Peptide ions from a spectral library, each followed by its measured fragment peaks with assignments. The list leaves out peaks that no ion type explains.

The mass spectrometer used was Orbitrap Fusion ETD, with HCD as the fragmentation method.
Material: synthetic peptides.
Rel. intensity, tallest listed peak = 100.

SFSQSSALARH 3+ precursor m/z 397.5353
101.0709	3	imm. Q
110.0713	15	imm. H
120.0808	30	imm. F
156.0767	11	y1
157.1334	9	int. AL-CO
159.0758	2	int. SA
185.1283	3	int. AL
188.1025	2	int. SQ-CO
198.0872	3	int. SQ-H2O
207.1125	100	a2
216.0977	25	int. SQ
228.1448	1	int. AR
235.1071	11	b2
248.6531	4	y4^2
284.1739	2	y5^2
285.1182	3	int. SQS-H2O
303.1297	5	int. SQS
312.1770	5	y2
327.6877	2	y6^2
341.2287	2	int. LAR
362.1974	1	y7-H2O^2
366.1884	1	y3-NH3
371.2036	4	y7^2
383.2147	20	y3
426.2281	6	y8-H2O^2
426.7210	9	y8-NH3^2
469.7459	2	y9-H2O^2
470.2409	2	y9-H2O^2+i
478.7480	8	y9^2
496.2985	20	y4
567.3358	16	y5
636.3530	1	y6-H2O
654.3676	18	y6
723.3924	3	y7-H2O
724.3779	2	y7-NH3
741.3997	47	y7
852.4328	2	y8-NH3
Confidence in the match: 0.99

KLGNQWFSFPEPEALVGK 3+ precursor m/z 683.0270
102.0550	2	imm. E
120.0808	74	imm. F
129.1023	27	y1-H2O
147.1125	6	y1
159.0919	17	imm. W
199.1073	22	int. PE-CO
201.0870	4	int. EA
204.1339	11	y2
207.1114	5	int. FS-CO
227.1018	40	int. PE
235.1082	5	int. FS
298.1405	4	int. PEA
300.1264	3	int. GNQ
303.2018	6	y3
314.1716	10	int. EAL
357.2124	29	y7^2
411.2245	11	int. PEAL
461.2526	3	y9-H2O^2
470.2608	34	y9^2
481.2514	5	b8^2
487.3225	4	y5
510.2925	13	int. PEALV
541.3096	4	b5
543.7974	9	y10^2
554.7809	3	b9^2
637.3210	16	int. PEPEAL
713.4176	100	y7
727.3865	12	b6
842.4619	9	y8
874.4564	13	b7
939.5115	85	y9
943.4788	23	b8-H2O
961.4944	27	b8
1090.5527	10	b9-H2O
1108.5499	31	b9
1173.6056	4	y11
Confidence in the match: 0.99

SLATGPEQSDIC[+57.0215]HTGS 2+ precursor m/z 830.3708
102.0548	6	imm. E
155.0807	13	int. GP
173.1283	91	a2
199.1083	10	int. PE-CO
201.1236	100	b2
227.1009	41	int. PE
272.1589	72	b3
284.1234	13	int. GPE
373.2070	18	b4
401.1752	18	y4
412.2137	18	b5-H2O
561.2077	44	y5
606.7465	15	y11-H2O^2
615.7521	86	y11^2
644.2612	59	y12^2
674.2990	13	y6
694.7918	43	y13^2
766.3635	15	b8-H2O
789.3069	18	y7
821.3660	14	precursor-H2O^2
858.3359	15	y8-H2O
876.3464	61	y8
987.3752	14	y9-NH3
1230.5111	72	y11
1269.5127	15	y12-H2O
1287.5270	76	y12
1388.5624	19	y13
Confidence in the match: 0.99

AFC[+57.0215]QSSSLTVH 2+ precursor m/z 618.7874
101.0707	6	imm. Q
110.0714	18	imm. H
120.0809	55	imm. F
133.0430	71	imm. C(cam)
156.0767	80	y1
191.1178	92	a2
198.0867	7	int. QS-H2O
201.1234	9	int. SL
216.0983	3	int. QS
219.1125	31	b2
255.1450	27	y2
289.0962	51	int. C[+57.0215]Q
308.1051	13	int. FC[+57.0215]
351.1478	3	a3
356.1929	29	y3
376.1244	10	int. C[+57.0215]QS
379.1439	31	b3
420.7147	3	y8-H2O^2
436.1636	2	int. FC[+57.0215]Q
469.2793	10	y4
500.7284	24	y9-H2O^2
501.2228	34	y9-NH3^2
509.7344	59	y9^2
556.3076	23	y5
574.7552	3	y10-NH3^2
583.2679	7	y10^2
594.2316	5	b5
643.3409	37	y6
712.3667	8	y7-H2O
730.3728	100	y7
840.4164	14	y8-H2O
841.4019	39	y8-NH3
858.4302	35	y8
1000.4495	7	y9-H2O
1001.4325	9	y9-NH3
1018.4594	52	y9
Confidence in the match: 0.99

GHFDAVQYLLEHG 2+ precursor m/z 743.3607
110.0713	26	imm. H
120.0809	3	imm. F
136.0757	4	imm. Y
167.0928	19	a2
195.0874	100	b2
213.0980	42	y2
215.1382	2	int. LE-CO
243.1343	2	int. LE
249.0978	3	int. EH-H2O
267.1083	3	int. EH
324.1308	9	y3-H2O
342.1526	26	b3
380.1912	1	int. LEH
405.2132	3	int. QYL
455.2249	14	y4
457.1822	13	b4
459.7051	1	b8^2
500.2233	4	a5
516.2523	1	b9^2
518.3011	1	int. QYLL
528.2180	16	b5
568.3083	10	y5
599.2896	6	a6
627.2876	16	b6
705.8392	4	b12^2
714.8428	7	y12^2
731.3699	10	y6
734.3485	4	precursor-H2O^2
755.3459	11	b7
841.4156	3	y7-H2O
842.3983	7	y7-NH3
859.4227	10	y7
890.4061	2	a8
918.4070	13	b8
958.4959	9	y8
1003.4987	1	a9
1014.4550	1	b9-NH3
1029.5367	11	y9
1031.4956	11	b9
1127.5513	1	b10-NH3
1144.5654	28	b10
1273.6189	12	b11
1291.6290	34	y11
Confidence in the match: 0.99

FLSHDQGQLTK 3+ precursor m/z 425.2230
101.0708	2	imm. Q
110.0713	11	imm. H
120.0808	100	imm. F
129.1022	10	y1-H2O
130.0863	6	y1-NH3
147.1127	11	y1
173.1285	4	int. LS-CO
186.0872	1	int. QG
197.1028	3	int. SH-CO
201.1230	2	int. LS
215.1385	1	int. LT
225.0980	17	int. SH
230.1498	2	y2-H2O
233.1645	21	a2
248.1602	10	y2
253.0933	3	int. HD
261.1593	2	b2
320.1705	2	int. LSH-H2O
322.1138	1	int. SHD-H2O
338.1844	2	int. LSH
340.1238	4	int. SHD
361.2435	4	y3
381.1491	1	int. HDQ
453.2068	2	int. LSHD
454.7327	3	y8-H2O^2
455.2258	3	y8-NH3^2
463.7375	28	y8^2
468.1832	2	int. SHDQ
498.2487	5	y9-H2O^2
498.7448	6	y9-NH3^2
507.2540	39	y9^2
546.3300	6	y5
554.7921	4	y10-H2O^2
555.2925	4	y10-H2O^2+i
555.7875	1	y10-H2O^2+2i
563.7960	20	y10^2
657.3584	3	y6-NH3
674.3819	6	y6
771.4010	2	y7-H2O
772.3851	3	y7-NH3
789.4094	20	y7
926.4604	3	y8
Confidence in the match: 0.99